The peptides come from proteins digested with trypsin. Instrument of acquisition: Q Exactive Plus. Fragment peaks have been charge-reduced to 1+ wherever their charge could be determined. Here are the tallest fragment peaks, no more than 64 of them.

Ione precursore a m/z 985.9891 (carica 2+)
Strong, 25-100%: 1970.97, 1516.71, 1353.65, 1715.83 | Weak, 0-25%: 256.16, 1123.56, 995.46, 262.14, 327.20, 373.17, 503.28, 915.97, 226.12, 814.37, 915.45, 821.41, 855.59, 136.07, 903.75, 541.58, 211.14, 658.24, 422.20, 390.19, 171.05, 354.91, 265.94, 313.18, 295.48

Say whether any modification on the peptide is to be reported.
Negative.

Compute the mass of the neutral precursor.
Using (m/z − 1.00728) × 2, the mass is 1969.964 Da.

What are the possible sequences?
1. AALAQYTEKYEEALQDK | 0.99

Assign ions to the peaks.
y2 at 262.14 | y3 at 390.19 | y4 at 503.28 | y8 at 995.46 | y9 at 1123.56 | y11 at 1353.65 | y12 at 1516.71 | y14 at 1715.83 | b3 at 256.16 | b4 at 327.20 | y3-17 at 373.17 | y13-17(2+) at 814.37 | parent at 1970.97 | LAQ internal at 313.18 | Imm-Y at 136.07

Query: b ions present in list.
b3 and b4.

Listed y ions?
y2, y3, y4, y8, y9, y11, y12 and y14.

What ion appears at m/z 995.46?
m/z 995.46 represents y8, namely the last 8 residues (YEEALQDK), charge 1+.

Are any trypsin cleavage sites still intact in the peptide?
n = 1; after K9.